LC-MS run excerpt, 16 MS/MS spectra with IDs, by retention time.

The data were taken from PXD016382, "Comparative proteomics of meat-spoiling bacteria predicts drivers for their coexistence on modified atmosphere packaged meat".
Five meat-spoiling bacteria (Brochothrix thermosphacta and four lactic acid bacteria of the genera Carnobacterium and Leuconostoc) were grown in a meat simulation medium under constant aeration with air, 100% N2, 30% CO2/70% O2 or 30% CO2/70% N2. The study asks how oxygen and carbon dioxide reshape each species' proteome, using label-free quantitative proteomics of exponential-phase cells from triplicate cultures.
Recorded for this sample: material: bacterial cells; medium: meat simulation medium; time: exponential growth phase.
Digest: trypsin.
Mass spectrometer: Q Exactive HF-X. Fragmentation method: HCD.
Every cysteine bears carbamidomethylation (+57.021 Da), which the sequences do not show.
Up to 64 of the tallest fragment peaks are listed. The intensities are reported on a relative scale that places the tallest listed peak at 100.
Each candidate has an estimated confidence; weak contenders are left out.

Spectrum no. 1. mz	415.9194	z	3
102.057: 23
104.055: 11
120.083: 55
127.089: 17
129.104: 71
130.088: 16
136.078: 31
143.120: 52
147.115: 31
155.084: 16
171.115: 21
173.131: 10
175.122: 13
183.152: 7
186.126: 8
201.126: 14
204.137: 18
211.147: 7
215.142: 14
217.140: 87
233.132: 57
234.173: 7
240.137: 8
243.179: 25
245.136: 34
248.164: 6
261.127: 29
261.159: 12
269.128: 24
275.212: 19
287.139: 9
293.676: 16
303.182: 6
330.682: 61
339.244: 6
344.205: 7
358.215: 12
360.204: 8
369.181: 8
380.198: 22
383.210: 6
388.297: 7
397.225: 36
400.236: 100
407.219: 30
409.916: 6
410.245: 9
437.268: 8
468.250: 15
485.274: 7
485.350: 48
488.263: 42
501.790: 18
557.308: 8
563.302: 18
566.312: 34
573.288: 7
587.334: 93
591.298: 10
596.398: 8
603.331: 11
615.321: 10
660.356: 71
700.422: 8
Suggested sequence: QKEVFEPIKK (confidence 99%)
Interpreted peaks: y1 = 147.115, y2 = 275.212, y3 = 388.297, y4 = 485.350, y4++ = 243.179, b4 = 485.274, y1-H2O = 129.104, y1-NH3 = 130.088, b2-NH3 = 240.137, b3-NH3 = 369.181, b4-NH3 = 468.250, b5-NH3 = 615.321, a3 = 358.215, precursor-H2O+++ = 409.916, precursor-NH3+++ = 410.245, immonium E = 102.057, immonium F = 120.083

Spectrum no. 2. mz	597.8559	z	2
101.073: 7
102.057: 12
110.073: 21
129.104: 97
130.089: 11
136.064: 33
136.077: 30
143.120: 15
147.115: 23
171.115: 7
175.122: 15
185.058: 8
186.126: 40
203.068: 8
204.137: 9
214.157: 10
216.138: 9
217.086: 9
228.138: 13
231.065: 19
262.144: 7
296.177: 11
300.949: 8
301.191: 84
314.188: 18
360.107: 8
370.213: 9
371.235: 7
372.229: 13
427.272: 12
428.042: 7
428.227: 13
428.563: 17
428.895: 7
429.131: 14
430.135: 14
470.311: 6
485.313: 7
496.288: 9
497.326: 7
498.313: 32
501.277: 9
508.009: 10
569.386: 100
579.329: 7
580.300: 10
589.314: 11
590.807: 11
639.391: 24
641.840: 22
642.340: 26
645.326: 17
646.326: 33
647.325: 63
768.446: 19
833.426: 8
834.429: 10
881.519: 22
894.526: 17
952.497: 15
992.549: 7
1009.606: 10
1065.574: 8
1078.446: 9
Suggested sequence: GKQIEGPLAPGK (confidence 99%)
Interpreted peaks: y1 = 147.115, y2 = 204.137, y3 = 301.191, y4 = 372.229, y5 = 485.313, y7 = 639.391, y9 = 881.519, b2 = 186.126, b3 = 314.188, b4 = 427.272, b10++ = 496.288, y1-H2O = 129.104, y1-NH3 = 130.089, y10-NH3 = 992.549, b3-H2O = 296.177, immonium Q = 101.073, immonium E = 102.057

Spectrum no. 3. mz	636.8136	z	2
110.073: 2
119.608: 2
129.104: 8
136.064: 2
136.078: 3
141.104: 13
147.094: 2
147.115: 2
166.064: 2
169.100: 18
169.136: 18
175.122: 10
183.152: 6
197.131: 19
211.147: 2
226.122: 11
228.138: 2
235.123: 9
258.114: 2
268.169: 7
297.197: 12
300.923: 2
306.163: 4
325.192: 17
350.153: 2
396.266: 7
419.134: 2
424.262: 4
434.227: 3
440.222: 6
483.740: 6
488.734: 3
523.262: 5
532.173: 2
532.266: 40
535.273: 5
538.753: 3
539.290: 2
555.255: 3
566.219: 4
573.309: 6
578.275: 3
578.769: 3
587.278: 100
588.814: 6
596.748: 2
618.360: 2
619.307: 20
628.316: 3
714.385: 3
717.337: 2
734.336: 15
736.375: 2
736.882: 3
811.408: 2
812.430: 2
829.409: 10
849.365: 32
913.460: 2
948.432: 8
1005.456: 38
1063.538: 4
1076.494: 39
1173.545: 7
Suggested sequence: VPAGVDDGQQMR (confidence 99%)
Interpreted peaks: y1 = 175.122, y2 = 306.163, y3 = 434.227, y5 = 619.307, y6 = 734.336, y7 = 849.365, y8 = 948.432, y9 = 1005.456, y10 = 1076.494, y10++ = 538.753, y11 = 1173.545, y11++ = 587.278, b2 = 197.131, b3 = 268.169, b4 = 325.192, b5 = 424.262, b6 = 539.290, y11-H2O++ = 578.275, y11-NH3++ = 578.769, a2 = 169.136, a4 = 297.197, a5 = 396.266, int PA-CO = 141.104, int PA = 169.100, int PAG = 226.122, int AGV = 228.138, int PAGVD = 440.222

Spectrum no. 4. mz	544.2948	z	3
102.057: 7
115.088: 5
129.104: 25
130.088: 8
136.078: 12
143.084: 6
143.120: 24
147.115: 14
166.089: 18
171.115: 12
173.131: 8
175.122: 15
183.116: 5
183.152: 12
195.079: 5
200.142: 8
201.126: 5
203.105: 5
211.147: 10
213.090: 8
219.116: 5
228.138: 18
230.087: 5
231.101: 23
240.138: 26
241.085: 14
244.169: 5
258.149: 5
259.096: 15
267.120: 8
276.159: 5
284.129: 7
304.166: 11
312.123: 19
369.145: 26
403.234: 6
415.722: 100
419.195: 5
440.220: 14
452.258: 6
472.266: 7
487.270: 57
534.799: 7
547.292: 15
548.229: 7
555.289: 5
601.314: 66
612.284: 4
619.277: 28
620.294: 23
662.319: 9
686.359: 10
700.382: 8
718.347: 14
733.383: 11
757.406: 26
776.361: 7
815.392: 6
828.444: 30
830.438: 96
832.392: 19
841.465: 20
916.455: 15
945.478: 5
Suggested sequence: VQDKIVATNDGSLDR (confidence 90%)
Interpreted peaks: y1 = 175.122, y3 = 403.234, y5 = 547.292, y6 = 662.319, y7 = 776.361, b2 = 228.138, y4-H2O = 472.266, y14-H2O++ = 757.406, a2 = 200.142

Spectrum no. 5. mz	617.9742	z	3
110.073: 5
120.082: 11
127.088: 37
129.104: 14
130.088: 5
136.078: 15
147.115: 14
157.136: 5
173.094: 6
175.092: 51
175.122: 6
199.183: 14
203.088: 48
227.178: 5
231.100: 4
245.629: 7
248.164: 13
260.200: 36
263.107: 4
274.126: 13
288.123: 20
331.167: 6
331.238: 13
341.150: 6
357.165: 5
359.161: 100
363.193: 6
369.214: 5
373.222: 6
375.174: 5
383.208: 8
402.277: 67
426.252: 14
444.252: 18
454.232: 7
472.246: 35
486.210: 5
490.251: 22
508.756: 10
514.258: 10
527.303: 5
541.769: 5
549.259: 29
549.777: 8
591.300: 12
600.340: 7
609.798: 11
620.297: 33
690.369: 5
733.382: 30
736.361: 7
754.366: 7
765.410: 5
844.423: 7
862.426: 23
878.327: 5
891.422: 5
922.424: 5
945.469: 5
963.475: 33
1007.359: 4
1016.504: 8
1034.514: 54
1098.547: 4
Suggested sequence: KTHNQGVFDAYTPAM[Oxidation]R (confidence 90%)
Interpreted peaks: y1 = 175.122, y4 = 490.251, y4++ = 245.629, y5 = 591.300, y6 = 754.366, b7 = 765.410, b7++ = 383.208, b9++ = 514.258, b10 = 1098.547, b10++ = 549.777, y4-CH4SO = 426.252, y5-CH4SO = 527.303, y6-CH4SO = 690.369, y6-H2O = 736.361, y8-H2O = 922.424, immonium H = 110.073, immonium F = 120.082, immonium Y = 136.078
Likely also present: AMATELAGEDTK, charge 2, m/z 618.80; its peaks: y1 = 147.115, b2 = 203.088, y2 = 248.164, b3 = 274.126, y3 = 363.193, b4 = 375.174, y5 = 549.259, y6 = 620.297, y7 = 733.382, y8 = 862.426, y9 = 963.475, y10 = 1034.514

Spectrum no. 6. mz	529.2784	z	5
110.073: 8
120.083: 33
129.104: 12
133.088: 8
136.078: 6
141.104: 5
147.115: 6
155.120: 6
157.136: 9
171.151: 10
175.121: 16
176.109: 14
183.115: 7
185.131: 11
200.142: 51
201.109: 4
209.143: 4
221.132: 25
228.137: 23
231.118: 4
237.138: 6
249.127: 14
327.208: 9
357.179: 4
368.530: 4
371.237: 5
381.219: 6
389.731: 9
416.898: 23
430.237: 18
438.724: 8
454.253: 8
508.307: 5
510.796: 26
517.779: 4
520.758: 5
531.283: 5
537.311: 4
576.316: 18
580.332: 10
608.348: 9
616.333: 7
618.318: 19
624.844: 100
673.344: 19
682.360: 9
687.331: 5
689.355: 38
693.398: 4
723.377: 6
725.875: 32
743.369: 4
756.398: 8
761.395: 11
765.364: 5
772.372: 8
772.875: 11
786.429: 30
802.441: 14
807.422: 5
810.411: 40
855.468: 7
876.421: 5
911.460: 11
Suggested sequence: NIVAHLASNNSASDPMLENRPVHR (confidence 99%)
Interpreted peaks: y1 = 175.121, y4 = 508.307, y6++ = 389.731, y7++ = 454.253, y8++ = 510.796, y9++ = 576.316, y10++ = 624.844, y10+++ = 416.898, y11++ = 682.360, y12++ = 725.875, y13++ = 761.395, b2 = 228.137, b3 = 327.208, b10++ = 517.779, y10-NH3++ = 616.333, b4-NH3 = 381.219, a2 = 200.142, int LA-CO = 157.136, int LA = 185.131, int VH-CO = 209.143, int VH = 237.138, int LEN = 357.179, immonium H = 110.073
Likely also present: LKGNMEIIASTPGEK, charge 3, m/z 529.96; its peaks: y1 = 147.115, y4 = 430.237, y5 = 531.283, y6 = 618.318, b6 = 673.344, y7 = 689.355, b7 = 786.429, y8 = 802.441

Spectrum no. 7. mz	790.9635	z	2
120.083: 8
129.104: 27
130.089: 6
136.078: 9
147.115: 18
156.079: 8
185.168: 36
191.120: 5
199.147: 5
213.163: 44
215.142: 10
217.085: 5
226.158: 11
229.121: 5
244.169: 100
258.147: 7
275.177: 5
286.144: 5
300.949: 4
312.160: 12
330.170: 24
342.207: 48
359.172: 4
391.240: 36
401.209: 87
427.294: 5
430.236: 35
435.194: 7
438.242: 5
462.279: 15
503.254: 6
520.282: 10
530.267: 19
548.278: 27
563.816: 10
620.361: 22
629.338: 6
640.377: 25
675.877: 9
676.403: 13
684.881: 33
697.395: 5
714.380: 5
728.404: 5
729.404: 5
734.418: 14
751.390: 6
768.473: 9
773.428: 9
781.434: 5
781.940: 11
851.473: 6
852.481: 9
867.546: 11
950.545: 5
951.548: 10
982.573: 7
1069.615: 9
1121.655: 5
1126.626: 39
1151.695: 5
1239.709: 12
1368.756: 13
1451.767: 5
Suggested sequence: IVEIGSDVKPLPGEK (confidence 99%)
Interpreted peaks: y1 = 147.115, y4 = 430.236, y6 = 640.377, y7 = 768.473, y8 = 867.546, y9 = 982.573, y11 = 1126.626, y11++ = 563.816, y12 = 1239.709, y12++ = 620.361, y13 = 1368.756, y13++ = 684.881, y14++ = 734.418, b2 = 213.163, b3 = 342.207, b7 = 714.380, y1-H2O = 129.104, y1-NH3 = 130.089, y2-H2O = 258.147, y13-H2O++ = 675.877, a2 = 185.168, int KP = 226.158, int VE = 229.121
Likely also present: KSQDAVVSVLNYQK, charge 2, m/z 789.94; its peaks: y2 = 275.177, y3 = 438.242, b5 = 530.267, b6 = 629.338, b7 = 728.404, y7 = 851.473, y8 = 950.545

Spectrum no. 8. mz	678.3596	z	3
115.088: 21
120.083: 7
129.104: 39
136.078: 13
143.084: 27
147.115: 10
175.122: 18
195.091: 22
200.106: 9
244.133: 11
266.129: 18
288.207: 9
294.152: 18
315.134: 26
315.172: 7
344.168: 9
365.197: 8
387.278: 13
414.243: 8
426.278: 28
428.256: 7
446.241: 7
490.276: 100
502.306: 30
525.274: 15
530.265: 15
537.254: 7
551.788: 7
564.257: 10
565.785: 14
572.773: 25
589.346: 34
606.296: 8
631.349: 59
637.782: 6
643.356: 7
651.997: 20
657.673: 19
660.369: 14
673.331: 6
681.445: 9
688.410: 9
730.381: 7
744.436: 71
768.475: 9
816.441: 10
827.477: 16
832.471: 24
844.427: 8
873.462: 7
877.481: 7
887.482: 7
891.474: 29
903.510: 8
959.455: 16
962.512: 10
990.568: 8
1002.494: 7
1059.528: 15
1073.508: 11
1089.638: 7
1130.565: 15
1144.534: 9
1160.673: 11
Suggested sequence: AAGDPIKGYEGAASGVVPVM[Oxidation]K (confidence 99%)
Interpreted peaks: y1 = 147.115, y2 = 294.152, y4 = 490.276, y5 = 589.346, y6 = 688.410, y8 = 832.471, y9 = 903.510, b2 = 143.084, b3 = 200.106, b4 = 315.134, b6 = 525.274, b9 = 873.462, b10 = 1002.494, b11 = 1059.528, b11++ = 530.265, b12 = 1130.565, b12++ = 565.785, b15++ = 673.331, y1-H2O = 129.104, y4-CH4SO = 426.278, y8-CH4SO = 768.475, a2 = 115.088, int SGV = 244.133, int PVM[Oxidation] = 344.168, immonium Y = 136.078
Likely also present: KADLNTSNDNAM[Oxidation]LEDVIR, charge 3, m/z 679.01; its peaks: y1 = 175.122, y2 = 288.207, b3 = 315.172, y3 = 387.278, b4 = 428.256, y4 = 502.306, y5 = 631.349, b7 = 730.381, y6 = 744.436, b8 = 844.427, y7 = 891.474, b9 = 959.455, y8 = 962.512, b10 = 1073.508, b11 = 1144.534

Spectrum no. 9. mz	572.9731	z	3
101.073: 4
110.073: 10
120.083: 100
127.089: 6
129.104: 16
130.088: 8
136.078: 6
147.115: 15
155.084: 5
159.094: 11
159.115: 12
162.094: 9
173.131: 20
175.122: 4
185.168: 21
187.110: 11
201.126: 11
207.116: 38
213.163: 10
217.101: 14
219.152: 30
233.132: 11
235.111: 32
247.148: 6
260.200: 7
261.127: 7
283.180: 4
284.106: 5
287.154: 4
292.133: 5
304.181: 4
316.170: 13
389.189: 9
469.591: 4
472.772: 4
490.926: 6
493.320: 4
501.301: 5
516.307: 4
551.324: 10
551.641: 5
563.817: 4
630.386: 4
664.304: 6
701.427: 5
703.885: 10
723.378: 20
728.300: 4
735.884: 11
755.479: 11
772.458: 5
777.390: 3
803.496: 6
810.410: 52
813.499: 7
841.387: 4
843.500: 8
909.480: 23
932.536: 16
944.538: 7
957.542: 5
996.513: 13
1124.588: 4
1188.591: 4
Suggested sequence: FVGPKPIHLDM[Oxidation]FGDK (confidence 90%)
Interpreted peaks: y1 = 147.115, y6 = 728.300, y7 = 841.387, y10 = 1188.591, y13++ = 735.884, y13+++ = 490.926, b2 = 247.148, y1-H2O = 129.104, y1-NH3 = 130.088, y6-CH4SO = 664.304, y10-CH4SO = 1124.588, y13-CH4SO++ = 703.885, b14-NH3++ = 777.390, a2 = 219.152, precursor-CH4SO+++ = 551.641, int GPK = 283.180, immonium H = 110.073, immonium F = 120.083

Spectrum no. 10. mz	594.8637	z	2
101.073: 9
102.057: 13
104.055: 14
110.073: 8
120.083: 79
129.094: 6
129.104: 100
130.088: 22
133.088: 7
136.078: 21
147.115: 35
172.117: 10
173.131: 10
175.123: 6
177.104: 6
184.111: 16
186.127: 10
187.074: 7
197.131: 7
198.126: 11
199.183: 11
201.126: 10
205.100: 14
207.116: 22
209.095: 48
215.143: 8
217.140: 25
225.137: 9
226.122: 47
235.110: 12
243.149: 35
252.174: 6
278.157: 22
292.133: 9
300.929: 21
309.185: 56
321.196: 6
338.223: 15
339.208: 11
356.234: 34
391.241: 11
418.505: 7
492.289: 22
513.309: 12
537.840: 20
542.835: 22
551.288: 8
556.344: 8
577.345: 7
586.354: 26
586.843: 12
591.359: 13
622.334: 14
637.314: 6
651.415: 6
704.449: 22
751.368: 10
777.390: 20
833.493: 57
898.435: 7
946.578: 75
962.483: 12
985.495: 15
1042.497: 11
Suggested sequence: NKLEIVTLMK (confidence 99%)
Interpreted peaks: y1 = 147.115, y2 = 278.157, y3 = 391.241, y4 = 492.289, y5 = 591.359, y6 = 704.449, y7 = 833.493, y8 = 946.578, y9++ = 537.840, b2 = 243.149, b3 = 356.234, y1-H2O = 129.104, y1-NH3 = 130.088, b2-H2O = 225.137, b2-NH3 = 226.122, b3-H2O = 338.223, b3-NH3 = 339.208, precursor-NH3++ = 586.354, immonium E = 102.057, immonium M = 104.055

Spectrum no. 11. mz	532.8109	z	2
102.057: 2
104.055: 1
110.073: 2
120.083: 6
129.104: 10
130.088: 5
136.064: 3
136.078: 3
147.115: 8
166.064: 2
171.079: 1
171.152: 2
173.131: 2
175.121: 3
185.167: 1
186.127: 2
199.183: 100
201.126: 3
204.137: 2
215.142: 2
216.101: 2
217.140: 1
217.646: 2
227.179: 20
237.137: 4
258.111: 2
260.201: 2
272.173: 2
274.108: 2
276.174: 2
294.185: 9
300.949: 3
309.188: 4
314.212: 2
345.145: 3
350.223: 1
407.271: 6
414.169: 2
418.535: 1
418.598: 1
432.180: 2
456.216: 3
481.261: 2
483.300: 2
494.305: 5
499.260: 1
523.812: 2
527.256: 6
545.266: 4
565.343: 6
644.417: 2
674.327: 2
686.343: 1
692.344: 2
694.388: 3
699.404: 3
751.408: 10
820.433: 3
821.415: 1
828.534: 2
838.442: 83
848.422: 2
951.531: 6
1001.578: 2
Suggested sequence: LISGEASLFK (confidence 99%)
Interpreted peaks: y1 = 147.115, y2 = 294.185, y3 = 407.271, y4 = 494.305, y5 = 565.343, y6 = 694.388, y7 = 751.408, y8 = 838.442, y9 = 951.531, b2 = 227.179, b3 = 314.212, y1-H2O = 129.104, y1-NH3 = 130.088, y2-H2O = 276.174, y8-H2O = 820.433, y8-NH3 = 821.415, a2 = 199.183, int IS-CO = 173.131, int IS = 201.126, int GEA = 258.111, int SGE = 274.108, int SGEA = 345.145, immonium E = 102.057, immonium F = 120.083

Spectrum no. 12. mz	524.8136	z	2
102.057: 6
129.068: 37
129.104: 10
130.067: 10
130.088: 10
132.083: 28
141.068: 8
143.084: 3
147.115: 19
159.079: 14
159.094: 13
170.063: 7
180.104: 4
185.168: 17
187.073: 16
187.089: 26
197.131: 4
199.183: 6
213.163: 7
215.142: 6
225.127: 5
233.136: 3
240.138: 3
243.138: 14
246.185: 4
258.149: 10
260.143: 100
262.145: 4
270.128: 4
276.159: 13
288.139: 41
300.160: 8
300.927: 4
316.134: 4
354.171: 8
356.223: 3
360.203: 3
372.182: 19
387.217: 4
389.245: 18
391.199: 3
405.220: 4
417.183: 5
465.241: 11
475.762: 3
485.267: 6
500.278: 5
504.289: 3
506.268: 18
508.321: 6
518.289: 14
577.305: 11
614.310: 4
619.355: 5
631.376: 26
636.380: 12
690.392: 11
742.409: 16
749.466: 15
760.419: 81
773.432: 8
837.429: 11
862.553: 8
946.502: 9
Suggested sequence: GELLQYVVK (confidence 90%)
Interpreted peaks: y1 = 147.115, y2 = 246.185, y4 = 508.321, y5 = 636.380, y6 = 749.466, y7 = 862.553, b2 = 187.073, b3 = 300.160, y1-H2O = 129.104, y1-NH3 = 130.088, y5-NH3 = 619.355, a2 = 159.079, immonium E = 102.057
Likely also present: TWELELEK, charge 2, m/z 524.28; its peaks: y2 = 276.159, b2 = 288.139, y3 = 389.245, b3 = 417.183, y4 = 518.289, y5 = 631.376, y6 = 760.419, y7 = 946.502

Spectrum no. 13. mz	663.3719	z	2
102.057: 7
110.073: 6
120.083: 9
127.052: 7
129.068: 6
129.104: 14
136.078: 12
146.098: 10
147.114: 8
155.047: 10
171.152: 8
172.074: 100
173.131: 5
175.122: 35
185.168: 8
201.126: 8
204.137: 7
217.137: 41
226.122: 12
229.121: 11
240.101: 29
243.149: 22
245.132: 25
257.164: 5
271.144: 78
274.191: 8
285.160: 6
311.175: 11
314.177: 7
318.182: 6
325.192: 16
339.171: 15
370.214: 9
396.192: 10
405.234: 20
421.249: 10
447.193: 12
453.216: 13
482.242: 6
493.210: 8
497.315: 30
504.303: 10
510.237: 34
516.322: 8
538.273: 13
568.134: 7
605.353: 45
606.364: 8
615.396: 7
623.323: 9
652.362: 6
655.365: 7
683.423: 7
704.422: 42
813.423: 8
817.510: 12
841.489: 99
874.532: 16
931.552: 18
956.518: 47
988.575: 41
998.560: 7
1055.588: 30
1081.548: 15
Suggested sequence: GNVVDPEVLIDR (confidence 90%)
Interpreted peaks: y1 = 175.122, y4 = 516.322, y5 = 615.396, y7 = 841.489, y7++ = 421.249, y8 = 956.518, y9 = 1055.588, b2 = 172.074, b3 = 271.144, b4 = 370.214, b2-NH3 = 155.047, a3 = 243.149, int VVD = 314.177, immonium E = 102.057

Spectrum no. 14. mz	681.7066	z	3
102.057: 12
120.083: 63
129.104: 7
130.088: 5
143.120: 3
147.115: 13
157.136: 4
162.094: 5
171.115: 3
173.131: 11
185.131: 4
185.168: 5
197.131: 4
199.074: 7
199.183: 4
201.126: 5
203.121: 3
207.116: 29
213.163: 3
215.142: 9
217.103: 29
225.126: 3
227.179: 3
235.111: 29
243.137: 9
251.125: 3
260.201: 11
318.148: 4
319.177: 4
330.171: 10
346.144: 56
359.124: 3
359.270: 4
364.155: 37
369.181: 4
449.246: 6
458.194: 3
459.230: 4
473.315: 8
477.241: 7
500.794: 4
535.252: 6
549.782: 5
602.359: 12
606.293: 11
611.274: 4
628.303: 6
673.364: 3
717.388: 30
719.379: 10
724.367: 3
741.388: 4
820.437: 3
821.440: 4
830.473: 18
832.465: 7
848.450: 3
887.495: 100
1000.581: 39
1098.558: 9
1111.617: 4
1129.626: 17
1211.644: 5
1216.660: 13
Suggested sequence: LIERDDINEIIIATDSGR (confidence 90%)
Interpreted peaks: y3 = 319.177, y5 = 535.252, y6 = 606.293, y7 = 719.379, y8 = 832.465, b2 = 227.179, b9 = 1098.558, b9++ = 549.782, b10 = 1211.644, b6-H2O = 724.367, a2 = 199.183, immonium E = 102.057

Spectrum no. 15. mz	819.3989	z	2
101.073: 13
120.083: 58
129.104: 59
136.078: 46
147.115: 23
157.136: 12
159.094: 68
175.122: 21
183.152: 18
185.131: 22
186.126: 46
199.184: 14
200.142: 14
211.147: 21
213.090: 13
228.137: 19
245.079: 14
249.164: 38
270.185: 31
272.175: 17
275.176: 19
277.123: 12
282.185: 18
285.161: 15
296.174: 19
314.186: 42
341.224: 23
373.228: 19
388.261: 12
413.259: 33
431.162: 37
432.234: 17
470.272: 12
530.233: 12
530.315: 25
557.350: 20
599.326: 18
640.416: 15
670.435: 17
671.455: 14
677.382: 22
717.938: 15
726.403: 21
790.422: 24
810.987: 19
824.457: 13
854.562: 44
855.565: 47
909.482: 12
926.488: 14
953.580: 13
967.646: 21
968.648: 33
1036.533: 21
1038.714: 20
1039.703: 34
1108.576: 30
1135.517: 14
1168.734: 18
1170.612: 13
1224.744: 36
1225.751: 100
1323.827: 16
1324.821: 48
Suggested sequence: DEWVAQTLDFTANK (confidence 90%)
Interpreted peaks: y1 = 147.115, y8 = 909.482, y10 = 1108.576, b2 = 245.079, b3 = 431.162, b4 = 530.233, y1-H2O = 129.104, y7-H2O = 790.422, immonium Q = 101.073, immonium F = 120.083, immonium W = 159.094
Likely also present: GKQVGEAIAILALTPR, charge 2, m/z 819.00; its peaks: y1 = 175.122, b2 = 186.126, y2 = 272.175, b3 = 314.186, y3 = 373.228, b4 = 413.259, y5 = 557.350, b6 = 599.326, y6 = 670.435, y8 = 854.562, y9 = 967.646, y12 = 1224.744

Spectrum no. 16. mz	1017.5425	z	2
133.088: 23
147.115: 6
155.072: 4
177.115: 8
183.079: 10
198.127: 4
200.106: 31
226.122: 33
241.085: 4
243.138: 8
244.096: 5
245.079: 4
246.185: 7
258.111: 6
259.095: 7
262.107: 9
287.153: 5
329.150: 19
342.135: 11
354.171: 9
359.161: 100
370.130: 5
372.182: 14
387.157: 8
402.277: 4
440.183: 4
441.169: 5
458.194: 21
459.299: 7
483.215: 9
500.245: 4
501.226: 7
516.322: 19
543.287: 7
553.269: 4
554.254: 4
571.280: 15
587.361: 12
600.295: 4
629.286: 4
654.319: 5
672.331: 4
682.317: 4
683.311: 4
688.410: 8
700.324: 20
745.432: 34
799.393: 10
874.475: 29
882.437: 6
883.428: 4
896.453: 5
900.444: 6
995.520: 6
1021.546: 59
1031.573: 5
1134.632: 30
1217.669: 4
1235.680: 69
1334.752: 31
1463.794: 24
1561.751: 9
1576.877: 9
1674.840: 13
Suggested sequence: AQEELEVTLFEGTAGGGVVK (confidence 99%)
Interpreted peaks: y1 = 147.115, y2 = 246.185, y4 = 402.277, y5 = 459.299, y6 = 516.322, y7 = 587.361, y8 = 688.410, y9 = 745.432, y10 = 874.475, y11 = 1021.546, y12 = 1134.632, y13 = 1235.680, y14 = 1334.752, y15 = 1463.794, y16 = 1576.877, b2 = 200.106, b3 = 329.150, b4 = 458.194, b5 = 571.280, b6 = 700.324, b7 = 799.393, b8 = 900.444, y13-H2O = 1217.669, b2-NH3 = 183.079, b4-H2O = 440.183, b4-NH3 = 441.169, b5-H2O = 553.269, b5-NH3 = 554.254, b6-H2O = 682.317, b8-H2O = 882.437, b9-H2O = 995.520, a5 = 543.287, a6 = 672.331, int EE-H2O = 241.085, int EL = 243.138, int QE = 258.111, int EE = 259.095, int EEL-H2O = 354.171, int EGTA = 359.161, int EEL = 372.182, int QEE = 387.157, int QEEL = 500.245, int EELE = 501.226